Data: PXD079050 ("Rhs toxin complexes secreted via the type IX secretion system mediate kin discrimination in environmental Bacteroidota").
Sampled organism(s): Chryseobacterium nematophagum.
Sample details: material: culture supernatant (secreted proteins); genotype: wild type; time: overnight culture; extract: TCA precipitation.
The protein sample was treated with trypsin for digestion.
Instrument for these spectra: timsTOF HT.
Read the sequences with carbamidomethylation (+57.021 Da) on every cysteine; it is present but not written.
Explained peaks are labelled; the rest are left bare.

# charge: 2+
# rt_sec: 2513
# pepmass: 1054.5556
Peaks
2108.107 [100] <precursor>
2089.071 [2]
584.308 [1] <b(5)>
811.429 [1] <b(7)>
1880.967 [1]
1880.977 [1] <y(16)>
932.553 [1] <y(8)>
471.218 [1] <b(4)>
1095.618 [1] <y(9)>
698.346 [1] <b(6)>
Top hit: NINEINISDYPKGNYILK
Posterior probability: 90%
Mass error: +0.8 ppm
Share of listed intensity explained: 97%
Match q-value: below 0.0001
Source protein: T9SS C-terminal target domain-containing protein (D1632_14900, A0A3M7L9F9)
Location: 292-309
Measured neutral mass: 2107.097 Da
Residues the ladder does not order: N1-I2, N3-E4, S8-D9, P11-K18